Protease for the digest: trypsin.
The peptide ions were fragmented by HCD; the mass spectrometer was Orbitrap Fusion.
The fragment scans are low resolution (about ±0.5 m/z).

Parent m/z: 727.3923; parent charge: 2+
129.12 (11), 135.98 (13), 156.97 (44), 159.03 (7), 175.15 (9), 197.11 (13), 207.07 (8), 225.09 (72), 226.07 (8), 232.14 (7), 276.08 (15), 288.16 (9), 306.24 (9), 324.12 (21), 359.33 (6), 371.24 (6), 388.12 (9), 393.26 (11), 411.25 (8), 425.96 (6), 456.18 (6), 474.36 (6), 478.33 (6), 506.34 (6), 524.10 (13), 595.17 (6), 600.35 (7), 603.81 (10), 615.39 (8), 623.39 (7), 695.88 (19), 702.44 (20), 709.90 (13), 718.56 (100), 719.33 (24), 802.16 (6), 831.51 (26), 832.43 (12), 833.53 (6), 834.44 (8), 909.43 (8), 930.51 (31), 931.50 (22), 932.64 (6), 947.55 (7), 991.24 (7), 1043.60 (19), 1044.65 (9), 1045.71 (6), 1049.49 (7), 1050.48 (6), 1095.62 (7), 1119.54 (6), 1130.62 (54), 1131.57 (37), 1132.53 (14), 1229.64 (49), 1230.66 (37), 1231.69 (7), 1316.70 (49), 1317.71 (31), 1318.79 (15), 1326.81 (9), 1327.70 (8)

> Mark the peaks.
175.15	y1
197.11	a2
207.07	b2-H2O
225.09	b2
232.14	y2
306.24	b3-H2O
324.12	b3
371.24	y4-NH3
388.12	y4
393.26	b4-H2O
411.25	b4
506.34	b5-H2O
615.39	y6
623.39	b6
702.44	y7
718.56	precursor-H2O²⁺
831.51	y8
832.43	y8 iso1
930.51	y9
931.50	y9 iso1
1043.60	y10
1044.65	y10 iso1
1049.49	b10-NH3
1050.48	b10-NH3 iso1
1095.62	a11
1130.62	y11
1131.57	y11 iso1
1229.64	y12
1230.66	y12 iso1
1316.70	y13
1317.71	y13 iso1

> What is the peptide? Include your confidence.
HSVSIVESNLGVGR
Est. probability: 99%

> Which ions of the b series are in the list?
b2, b3, b4 and b6.